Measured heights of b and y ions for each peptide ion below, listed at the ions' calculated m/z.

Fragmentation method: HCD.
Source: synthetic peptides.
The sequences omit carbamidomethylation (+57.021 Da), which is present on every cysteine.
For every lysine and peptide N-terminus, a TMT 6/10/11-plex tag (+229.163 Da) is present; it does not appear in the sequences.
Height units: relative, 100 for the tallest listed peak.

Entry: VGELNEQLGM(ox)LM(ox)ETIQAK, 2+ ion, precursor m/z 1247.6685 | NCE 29
- 329.239 = 38 <b1>
- 376.276 = 100 <y1>
- 447.313 = 50 <y2>
- 515.303 = 38 <b3>
- 575.371 = 50 <y3>
- 628.387 = 25 <b4>
- 688.456 = 25 <y4>
- 742.430 = 25 <b5>
- 789.503 = 25 <y5>
- 871.472 = 38 <b6>
- 918.546 = 12 <y6>
- 999.531 = 38 <b7>
- 1112.615 = 62 <b8>
- 1169.636 = 25 <b9>
- 1178.665 = 12 <y8>
- 1316.672 = 12 <b10>
- 1382.722 = 25 <y10>
- 1429.756 = 12 <b11>
- 1495.806 = 12 <y11>
- 1705.834 = 12 <b13>

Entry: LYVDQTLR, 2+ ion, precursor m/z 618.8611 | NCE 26
- 175.119 = 29 <y1>
- 288.203 = 3 <y2>
- 343.254 = 22 <b1>
- 389.251 = 2 <y3>
- 506.318 = 10 <b2>
- 517.309 = 99 <y4>
- 605.386 = 9 <b3>
- 632.336 = 4 <y5>
- 720.413 = 100 <b4>
- 731.405 = 7 <y6>
- 848.472 = 11 <b5>
- 894.468 = 29 <y7>
- 949.519 = 17 <b6>
- 1062.603 = 16 <b7>

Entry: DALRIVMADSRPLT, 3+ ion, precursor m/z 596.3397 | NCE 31
- 120.066 = 2 <y1>
- 233.150 = 1 <y2>
- 330.202 = 3 <y3>
- 343.213 = 10 <b4++>
- 345.197 = 5 <b1>
- 399.755 = 1 <b5++>
- 416.234 = 2 <b2>
- 449.290 = 3 <b6++>
- 514.810 = 5 <b7++>
- 529.318 = 2 <b3>
- 550.328 = 3 <b8++>
- 573.336 = 51 <y5>
- 607.842 = 100 <b9++>
- 688.362 = 3 <y6>
- 721.911 = 11 <y13++>
- 729.408 = 3 <b11++>
- 759.400 = 4 <y7>
- 890.440 = 6 <y8>
- 989.508 = 2 <y9>

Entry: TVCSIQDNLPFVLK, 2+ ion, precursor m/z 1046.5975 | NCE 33
- 331.218 = 28 <b1>
- 376.276 = 65 <y1>
- 430.286 = 29 <b2>
- 489.360 = 52 <y2>
- 588.428 = 21 <y3>
- 590.317 = 22 <b3>
- 677.349 = 24 <b4>
- 735.497 = 4 <y4>
- 790.433 = 29 <b5>
- 832.549 = 100 <y5>
- 918.492 = 16 <b6>
- 945.633 = 12 <y6>
- 1033.519 = 45 <b7>
- 1059.676 = 30 <y7>
- 1147.562 = 28 <b8>
- 1174.703 = 9 <y8>
- 1260.646 = 41 <b9>
- 1302.762 = 13 <y9>
- 1415.846 = 3 <y10>
- 1502.878 = 3 <y11>
- 1504.767 = 4 <b11>
- 1603.835 = 4 <b12>
- 1662.909 = 4 <y12>
- 1716.919 = 2 <b13>
- 1761.977 = 2 <y13>

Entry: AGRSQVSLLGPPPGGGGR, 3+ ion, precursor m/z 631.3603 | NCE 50
- 175.119 = 46 <y1>
- 232.140 = 5 <y2>
- 250.632 = 27 <y6++>
- 257.669 = 17 <b3++>
- 289.162 = 6 <y3>
- 299.159 = 20 <y7++>
- 301.207 = 15 <b1>
- 346.183 = 15 <y4>
- 358.229 = 13 <b2>
- 365.214 = 19 <b5++>
- 403.205 = 34 <y5>
- 414.748 = 8 <b6++>
- 458.264 = 70 <b7++>
- 500.258 = 100 <y6>
- 514.330 = 13 <b3>
- 514.806 = 38 <b8++>
- 571.348 = 14 <b9++>
- 597.310 = 75 <y7>
- 599.859 = 22 <b10++>
- 601.362 = 37 <b4>
- 694.363 = 33 <y8>
- 729.421 = 10 <b5>
- 751.385 = 38 <y9>
- 828.489 = 6 <b6>
- 864.469 = 14 <y10>
- 915.521 = 20 <b7>
- 977.553 = 4 <y11>
- 1028.605 = 11 <b8>
- 1064.585 = 8 <y12>
- 1141.689 = 3 <b9>
- 1163.653 = 4 <y13>
- 1198.711 = 4 <b10>